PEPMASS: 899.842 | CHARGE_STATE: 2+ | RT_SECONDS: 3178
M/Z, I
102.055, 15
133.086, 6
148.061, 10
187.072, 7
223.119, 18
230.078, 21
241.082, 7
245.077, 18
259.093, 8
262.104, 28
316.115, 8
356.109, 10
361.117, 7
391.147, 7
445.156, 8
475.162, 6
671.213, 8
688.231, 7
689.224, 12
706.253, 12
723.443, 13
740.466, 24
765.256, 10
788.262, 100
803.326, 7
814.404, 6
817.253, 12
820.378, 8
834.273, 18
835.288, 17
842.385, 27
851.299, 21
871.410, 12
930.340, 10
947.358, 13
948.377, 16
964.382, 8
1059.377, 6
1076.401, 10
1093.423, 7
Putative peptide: DNMNDNFLEGEEENE (prob. 0.99)
Formula: C71H103N19O34S
Calculated monoisotopic mass: 1797.6636 Da
Intensity explained: 50%
Bonds covered: 9 of 14
From protein: Secretogranin-1 (CHGB, P05060)
Residues: 540-554
Taxon: Homo sapiens
Fragment matches: 102.06 [Imm-E] | 148.06 [y1] | 187.07 [int EG] | 230.08 [b2] | 241.08 [int EE-H2O] | 245.08 [y2-NH3] | 259.09 [int EE] | 262.10 [y2] | 316.12 [int EGE] | 361.12 [b3] | 391.15 [y3] | 445.16 [int EGEE] | 475.16 [b4] | 689.22 [y6-NH3] | 706.25 [y6] | 834.27 [b7-NH3] | 835.29 [y7] | 851.30 [b7] | 947.36 [b8-NH3] | 948.38 [y8] | 964.38 [b8] | 1076.40 [b9-NH3] | 1093.42 [b9]

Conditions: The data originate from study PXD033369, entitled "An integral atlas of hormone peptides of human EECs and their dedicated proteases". Organism: Homo sapiens. Human ileum-derived organoids with doxycycline-inducible NEUROG3 were differentiated into enteroendocrine cells to study prohormone processing. CRISPR-Cas9 knockouts of hormone-processing proteases (PCSK1, PCSK2, PCSK1/PCSK2, CPE, CPB1 and others) were compared with parental and wild-type sibling clones by peptidomics of intracellular lysates and stimulated secretomes, in technical triplicates. Recorded for this sample: genotype: wild type. Take into account that no protease digestion was applied to these peptides. Acquisition instrument: Orbitrap Exploris 480.